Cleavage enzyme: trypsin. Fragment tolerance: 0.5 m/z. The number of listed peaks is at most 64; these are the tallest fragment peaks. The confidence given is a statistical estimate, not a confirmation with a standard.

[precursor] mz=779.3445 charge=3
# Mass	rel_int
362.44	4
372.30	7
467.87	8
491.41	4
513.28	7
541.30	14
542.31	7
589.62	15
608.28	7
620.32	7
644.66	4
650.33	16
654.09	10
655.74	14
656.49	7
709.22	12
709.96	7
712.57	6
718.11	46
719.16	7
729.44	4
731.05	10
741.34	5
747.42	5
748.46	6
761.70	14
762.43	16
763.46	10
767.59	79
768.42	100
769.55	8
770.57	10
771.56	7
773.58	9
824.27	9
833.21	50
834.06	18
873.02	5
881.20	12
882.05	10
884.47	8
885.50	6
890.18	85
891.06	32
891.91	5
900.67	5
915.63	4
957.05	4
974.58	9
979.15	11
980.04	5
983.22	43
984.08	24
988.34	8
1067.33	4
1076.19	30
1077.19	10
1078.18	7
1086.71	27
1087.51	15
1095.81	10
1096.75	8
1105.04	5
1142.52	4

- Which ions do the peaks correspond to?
  y4 (491.41), y5 (620.32), y6 (748.46), y7++ (467.87), y9++ (589.62), y10++ (654.09), y11++ (718.11), y13++ (833.21), y14++ (890.18), y15++ (983.22), y15+++ (655.74), y16++ (1076.19), b3 (372.30), b4-NH3 (541.30), b7-H2O (884.47), b15-H2O++ (979.15), b17-H2O++ (1086.71), b17++ or y17-H2O++ (1095.81), p-H2O+++ (773.58), b4-NH3 isotope (542.31), b7-H2O isotope (885.50)

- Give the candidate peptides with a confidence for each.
  QGWWNDDQENEWKEESKK (0.99)

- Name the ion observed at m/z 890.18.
  The m/z 890.18 peak is y14++, meaning the last 14 residues (NDDQENEWKEESKK), charge 2+.

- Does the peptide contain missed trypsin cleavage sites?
  Uncut after K13 and K17; total 2.

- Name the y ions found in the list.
  y4, y5, y6, y7, y9, y10, y11, y13, y14, y15 and y16.

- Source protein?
  2-oxoisovalerate dehydrogenase subunit alpha (A0A8W8HNG8), residues 357 to 374 (other genes whose proteins hold it: 2).